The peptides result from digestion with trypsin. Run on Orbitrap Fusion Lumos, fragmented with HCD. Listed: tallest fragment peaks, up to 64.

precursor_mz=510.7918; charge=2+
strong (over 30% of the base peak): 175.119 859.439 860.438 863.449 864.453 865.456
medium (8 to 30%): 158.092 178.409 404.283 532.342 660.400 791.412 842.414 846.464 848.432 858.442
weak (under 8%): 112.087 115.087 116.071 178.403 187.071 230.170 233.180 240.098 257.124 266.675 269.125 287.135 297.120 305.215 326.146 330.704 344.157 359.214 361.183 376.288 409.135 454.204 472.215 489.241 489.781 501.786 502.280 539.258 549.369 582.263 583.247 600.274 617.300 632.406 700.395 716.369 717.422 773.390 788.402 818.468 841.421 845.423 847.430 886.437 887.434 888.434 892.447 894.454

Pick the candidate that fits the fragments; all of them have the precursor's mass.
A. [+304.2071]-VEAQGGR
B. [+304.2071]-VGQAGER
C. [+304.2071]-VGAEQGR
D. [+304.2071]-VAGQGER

It is D, [+304.2071]-VAGQGER. b and y ions matched: 4 for A, 7 for B, 6 for C and 9 for D.

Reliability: near certain
Identified fragments: imm R-NH3 112.087; y1-NH3 158.092; y1 175.119; int. AGQ 257.124; y2-NH3 287.135; whole tag 305.215; y3-NH3 344.157; y3 361.183; a1 376.288; b1 404.283; y4-NH3 472.215; y4 489.241; prec-H2O(2+) 501.786; prec-NH3(2+) 502.280; b3 532.342; y6-NH3 600.274; y6 617.300; a4 632.406; b4 660.400; b5-NH3 700.395; b5 717.422; a6 818.468; b6 846.464